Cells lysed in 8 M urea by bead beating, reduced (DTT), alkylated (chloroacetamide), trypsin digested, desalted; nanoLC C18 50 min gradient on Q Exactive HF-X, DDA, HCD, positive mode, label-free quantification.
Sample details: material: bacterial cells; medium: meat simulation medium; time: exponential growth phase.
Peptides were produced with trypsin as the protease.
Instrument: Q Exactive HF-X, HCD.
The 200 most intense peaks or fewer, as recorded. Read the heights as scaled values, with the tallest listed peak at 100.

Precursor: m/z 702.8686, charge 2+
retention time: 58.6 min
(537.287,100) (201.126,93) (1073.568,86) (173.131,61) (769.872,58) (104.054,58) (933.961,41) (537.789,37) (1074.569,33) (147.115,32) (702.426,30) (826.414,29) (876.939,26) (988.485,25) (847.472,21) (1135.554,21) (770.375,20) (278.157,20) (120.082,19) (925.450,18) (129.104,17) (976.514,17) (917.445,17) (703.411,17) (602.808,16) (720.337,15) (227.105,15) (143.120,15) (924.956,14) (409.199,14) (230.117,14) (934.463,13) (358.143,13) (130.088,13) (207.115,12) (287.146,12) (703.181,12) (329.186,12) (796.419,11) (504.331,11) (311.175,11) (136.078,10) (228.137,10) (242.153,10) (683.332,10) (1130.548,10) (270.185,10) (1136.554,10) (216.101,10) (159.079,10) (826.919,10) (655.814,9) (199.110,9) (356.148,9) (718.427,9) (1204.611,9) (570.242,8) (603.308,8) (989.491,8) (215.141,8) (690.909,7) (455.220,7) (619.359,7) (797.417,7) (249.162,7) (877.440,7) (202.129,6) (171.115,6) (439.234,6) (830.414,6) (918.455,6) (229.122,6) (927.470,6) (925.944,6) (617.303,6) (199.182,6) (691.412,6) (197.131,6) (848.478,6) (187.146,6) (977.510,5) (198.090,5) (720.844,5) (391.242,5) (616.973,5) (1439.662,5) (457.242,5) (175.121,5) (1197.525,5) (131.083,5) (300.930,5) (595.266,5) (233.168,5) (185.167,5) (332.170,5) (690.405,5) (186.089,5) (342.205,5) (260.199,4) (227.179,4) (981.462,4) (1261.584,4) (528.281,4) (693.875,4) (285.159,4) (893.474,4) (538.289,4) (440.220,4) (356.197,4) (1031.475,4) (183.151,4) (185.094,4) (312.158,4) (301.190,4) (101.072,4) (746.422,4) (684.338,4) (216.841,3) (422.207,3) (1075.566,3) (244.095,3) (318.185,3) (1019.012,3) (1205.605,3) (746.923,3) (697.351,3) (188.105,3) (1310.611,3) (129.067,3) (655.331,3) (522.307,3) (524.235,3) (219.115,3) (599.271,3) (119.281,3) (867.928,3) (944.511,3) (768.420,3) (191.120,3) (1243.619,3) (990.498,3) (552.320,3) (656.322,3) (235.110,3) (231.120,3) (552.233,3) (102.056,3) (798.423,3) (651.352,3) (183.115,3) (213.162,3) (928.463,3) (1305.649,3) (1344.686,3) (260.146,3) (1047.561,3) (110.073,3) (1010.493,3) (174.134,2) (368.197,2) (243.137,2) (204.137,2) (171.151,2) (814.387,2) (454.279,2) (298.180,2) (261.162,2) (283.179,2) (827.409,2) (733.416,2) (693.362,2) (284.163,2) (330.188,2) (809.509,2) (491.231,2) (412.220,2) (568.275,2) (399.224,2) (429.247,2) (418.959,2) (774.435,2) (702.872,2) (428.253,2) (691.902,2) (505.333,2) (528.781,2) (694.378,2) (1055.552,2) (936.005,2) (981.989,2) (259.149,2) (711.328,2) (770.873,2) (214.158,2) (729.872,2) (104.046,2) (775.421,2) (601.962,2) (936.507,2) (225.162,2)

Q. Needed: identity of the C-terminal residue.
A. K, lysine.

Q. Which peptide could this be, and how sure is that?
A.
* SLMPEEVDLLMK (0.99)

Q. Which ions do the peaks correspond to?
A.
| m/z | ion |
|---|---|
| 147.115 | y(1)+ +K |
| 278.157 | y(2)+ +M |
| 391.242 | y(3)+ +L |
| 504.331 | y(4)+ +L |
| 619.359 | y(5)+ +D |
| 718.427 | y(6)+ +V |
| 847.472 | y(7)+ +E |
| 976.514 | y(8)+ +E |
| 1073.568 | y(9)+ +P |
| 537.287 | y(9)++ |
| 1204.611 | y(10)+ +M |
| 602.808 | y(10)++ |
| 201.126 | b(2)+ +SL |
| 332.170 | b(3)+ +M |
| 129.104 | y(1)-H2O+ |
| 130.088 | y(1)-NH3+ |
| 260.146 | y(2)-H2O+ |
| 1055.552 | y(9)-H2O+ |
| 528.281 | y(9)-H2O++ |
| 183.115 | b(2)-H2O+ |
| 173.131 | a(2)+ |
| 702.872 | p++ |
| 199.110 | int. PE-CO |
| 199.182 | int. LL-CO |
| 227.105 | int. PE |
| 227.179 | int. LL |
| 229.122 | int. EV |
| 342.205 | int. DLL |
| 356.148 | int. PEE |
| 455.220 | int. PEEV |
| 683.332 | int. PEEVDL |
| 102.056 | immonium E |
| 104.054 | immonium M |
| 174.134 | a(2)+ isotope |
| 202.129 | b(2)+ isotope |
| 505.333 | y(4)+ isotope |
| 528.781 | y(9)-H2O++ isotope |
| 537.789 | y(9)++ isotope |
| 538.289 | y(9)++ 2nd isotope |
| 603.308 | y(10)++ isotope |
| 684.338 | int. PEEVDL isotope |
| 848.478 | y(7)+ isotope |
| 977.510 | y(8)+ isotope |
| 1074.569 | y(9)+ isotope |
| 1075.566 | y(9)+ 2nd isotope |
| 1205.605 | y(10)+ isotope |

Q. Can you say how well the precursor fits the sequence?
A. Using the theoretical m/z of 702.8593, one obtains an error of +13.2 ppm.

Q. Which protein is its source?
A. Transcription termination/antitermination protein NusG (nusG, A0AB35G191, Leuconostoc gelidum), residues 128 to 139 (other genes whose proteins hold it: 1).